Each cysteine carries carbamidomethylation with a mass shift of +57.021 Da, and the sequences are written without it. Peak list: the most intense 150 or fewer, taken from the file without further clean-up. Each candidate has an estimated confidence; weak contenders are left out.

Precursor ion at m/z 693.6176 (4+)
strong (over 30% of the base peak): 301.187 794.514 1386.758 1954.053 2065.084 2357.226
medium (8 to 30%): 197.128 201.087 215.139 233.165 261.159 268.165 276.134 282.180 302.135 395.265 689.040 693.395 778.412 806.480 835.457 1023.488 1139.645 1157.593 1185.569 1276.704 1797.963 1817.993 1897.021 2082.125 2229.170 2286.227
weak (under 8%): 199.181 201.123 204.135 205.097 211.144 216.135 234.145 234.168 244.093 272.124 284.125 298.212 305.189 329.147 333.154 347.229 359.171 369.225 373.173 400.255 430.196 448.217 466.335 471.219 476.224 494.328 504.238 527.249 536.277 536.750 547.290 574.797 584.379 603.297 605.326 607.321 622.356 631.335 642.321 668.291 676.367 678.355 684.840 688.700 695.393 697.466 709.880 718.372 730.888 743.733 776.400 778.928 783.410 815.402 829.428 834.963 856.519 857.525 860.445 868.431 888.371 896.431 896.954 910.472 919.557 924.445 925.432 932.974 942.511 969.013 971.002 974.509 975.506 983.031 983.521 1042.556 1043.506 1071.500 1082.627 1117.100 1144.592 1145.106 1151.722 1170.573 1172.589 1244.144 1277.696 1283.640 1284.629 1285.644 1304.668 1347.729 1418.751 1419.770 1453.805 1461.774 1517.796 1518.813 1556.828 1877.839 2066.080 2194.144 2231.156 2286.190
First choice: ITAEAGFQGVEIHAAHGYLLAQFLSK, high, 99%
Modified residues: none
Chemical formula: C128H195N33O36
Mass error: -1.1 ppm
Share of listed intensity explained: 53%
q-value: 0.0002
Protein: NADH:flavin oxidoreductase/NADH oxidase N-terminal domain-containing protein (SMACR_05119, A0A8S8ZSU6)
Protein positions: 191-216
Measured neutral mass: 2770.441 Da
Peak assignments: 234.145 y2, 347.229 y3, 622.356 y5, 806.480 y7, 919.557 y8, 1082.627 y9, 1139.645 y10, 1276.704 y11, 1347.729 y12, 1418.751 y13, 709.880 y13 2+, 778.412 y14 2+, 834.963 y15 2+, 1797.963 y16, 1897.021 y17, 1954.053 y18, 2082.125 y19, 2229.170 y20, 743.733 y20 3+, 2286.190 y21, 2357.226 y22, 829.428 y23 3+, 215.139 b2, 974.509 b10, 216.135 y2-H2O, 605.326 y5-NH3, 676.367 y6-NH3, 969.013 y18-NH3 2+, 2065.084 y19-NH3, 197.128 b2-H2O, 268.165 b3-H2O, 1304.668 b25-NH3 2+, 201.087 internal AE, 201.123 internal LS, 205.097 internal GF, 233.165 internal FL-CO, 261.159 internal FL, 272.124 internal AEA, 276.134 internal FQ, 284.125 internal TAE-H2O, 298.212 internal LLA, 302.135 internal TAE, 329.147 internal AEAG, 333.154 internal GFQ, 373.173 internal TAEA, 234.168 internal FL-CO isotope, 835.457 y15 2+ isotope, 2066.080 y19-NH3 isotope

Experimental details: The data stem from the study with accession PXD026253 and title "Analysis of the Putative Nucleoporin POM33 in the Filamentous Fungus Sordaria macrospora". Organism of origin: Sordaria macrospora. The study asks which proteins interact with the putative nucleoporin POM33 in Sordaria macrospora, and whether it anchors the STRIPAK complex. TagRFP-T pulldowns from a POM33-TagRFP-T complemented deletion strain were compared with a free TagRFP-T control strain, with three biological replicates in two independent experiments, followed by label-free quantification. Mycelium grown 3 d in liquid BMM; anti-TagRFP-T immunoprecipitation on Protein G Dynabeads; SDS-PAGE, lanes cut into 4 pieces, tryptic in-gel digestion, C18 StageTips; nanoLC C18 94 min gradient, Q Exactive HF, top10 HCD DDA; MaxQuant LFQ. The sample: material: mycelium; medium: biomalt maize medium (BMM), liquid; time: 3 days growth; extract: anti-TagRFP-T pulldown, in-gel tryptic digest. Proteolysis: trypsin. Spectrometer: Q Exactive HF. Fragments with a clear isotope pattern were recalculated as singly charged ions.